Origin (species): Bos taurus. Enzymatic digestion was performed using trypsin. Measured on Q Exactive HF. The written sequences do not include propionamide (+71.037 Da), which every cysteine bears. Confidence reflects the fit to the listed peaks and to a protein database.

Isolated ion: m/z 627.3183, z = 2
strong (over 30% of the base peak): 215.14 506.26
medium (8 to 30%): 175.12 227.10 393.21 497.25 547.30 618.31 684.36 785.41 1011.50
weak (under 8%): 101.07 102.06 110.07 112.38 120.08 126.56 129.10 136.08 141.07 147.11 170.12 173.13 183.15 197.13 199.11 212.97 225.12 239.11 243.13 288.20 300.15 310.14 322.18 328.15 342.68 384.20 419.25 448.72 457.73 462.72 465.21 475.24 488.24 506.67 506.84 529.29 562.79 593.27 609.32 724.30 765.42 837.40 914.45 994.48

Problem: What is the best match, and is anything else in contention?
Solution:
* ELPETHQMLR (firm)

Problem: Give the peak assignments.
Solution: 101.07 is Q immonium | 102.06 is a1 | 110.07 is H immonium | 175.12 is y1 | 199.11 is internal PE-CO | 215.14 is a2 | 225.12 is b2-H2O | 227.10 is internal PE | 239.11 is internal TH | 243.13 is b2 | 288.20 is y2 | 310.14 is internal PET-H2O | 322.18 is b3-H2O | 328.15 is internal PET | 342.68 is y5^2 | 384.20 is y6-H2O^2 | 393.21 is y6^2 | 419.25 is y3 | 448.72 is y7-H2O^2 | 457.73 is y7^2 | 465.21 is internal PETH | 497.25 is y8-H2O^2 | 506.26 is y8^2 | 529.29 is y4-H2O | 547.30 is y4 | 562.79 is y9^2 | 593.27 is internal PETHQ | 618.31 is p-H2O^2 | 684.36 is y5 | 785.41 is y6 | 914.45 is y7 | 994.48 is y8-NH3 | 1011.50 is y8

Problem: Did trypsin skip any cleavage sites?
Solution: None were missed.

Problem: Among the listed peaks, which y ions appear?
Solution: y1, y2, y3, y4, y5, y6, y7, y8 and y9.

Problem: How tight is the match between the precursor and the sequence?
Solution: Expected m/z 627.3190; deviation -1.1 ppm.

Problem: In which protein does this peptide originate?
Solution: Short-chain specific acyl-CoA dehydrogenase, mitochondrial (ACADS, Q3ZBF6), residues 33 to 42.